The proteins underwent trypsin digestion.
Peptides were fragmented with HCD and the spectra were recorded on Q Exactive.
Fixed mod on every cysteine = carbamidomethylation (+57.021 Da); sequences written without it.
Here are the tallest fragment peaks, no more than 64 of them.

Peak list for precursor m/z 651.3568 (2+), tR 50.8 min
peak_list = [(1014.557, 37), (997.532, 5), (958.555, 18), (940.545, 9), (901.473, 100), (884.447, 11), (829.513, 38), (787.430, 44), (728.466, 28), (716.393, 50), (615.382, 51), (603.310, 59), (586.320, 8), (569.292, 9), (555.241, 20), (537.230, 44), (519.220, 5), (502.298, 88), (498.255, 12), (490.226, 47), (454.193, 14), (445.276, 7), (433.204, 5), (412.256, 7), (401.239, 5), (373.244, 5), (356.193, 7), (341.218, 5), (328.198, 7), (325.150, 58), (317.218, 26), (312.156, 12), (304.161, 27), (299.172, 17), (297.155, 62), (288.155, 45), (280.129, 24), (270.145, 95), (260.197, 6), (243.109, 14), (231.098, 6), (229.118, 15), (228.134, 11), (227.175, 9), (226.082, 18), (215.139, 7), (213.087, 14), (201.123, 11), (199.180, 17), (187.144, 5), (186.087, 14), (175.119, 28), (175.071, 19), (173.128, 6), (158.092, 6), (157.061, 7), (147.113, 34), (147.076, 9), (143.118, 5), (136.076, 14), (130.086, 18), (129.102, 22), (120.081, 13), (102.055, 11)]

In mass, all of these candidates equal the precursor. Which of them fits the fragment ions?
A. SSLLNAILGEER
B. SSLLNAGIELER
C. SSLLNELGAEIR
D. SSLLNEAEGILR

A (SSLLNAILGEER). b and y ions matched in the spectrum: 13 for A, 10 for B, 7 for C and 7 for D.

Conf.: 99%
Marked peaks:
102.055 → Imm-E
147.076 → a2
157.061 → b2-H2O
158.092 → y1-NH3
173.128 → int. SL-CO
175.071 → b2
175.119 → y1
186.087 → int. NA
199.180 → int. LL-CO
201.123 → int. SL
227.175 → int. LL
228.134 → int. LN
270.145 → b3-H2O
288.155 → b3
299.172 → int. LNA
304.161 → y2
341.218 → int. LLN
373.244 → a4
401.239 → b4
412.256 → int. LLNA
433.204 → y3
490.226 → y4
498.255 → b5-NH3
569.292 → b6-NH3
586.320 → b6
603.310 → y5
716.393 → y6
787.430 → y7
884.447 → y8-NH3
901.473 → y8
997.532 → y9-NH3
1014.557 → y9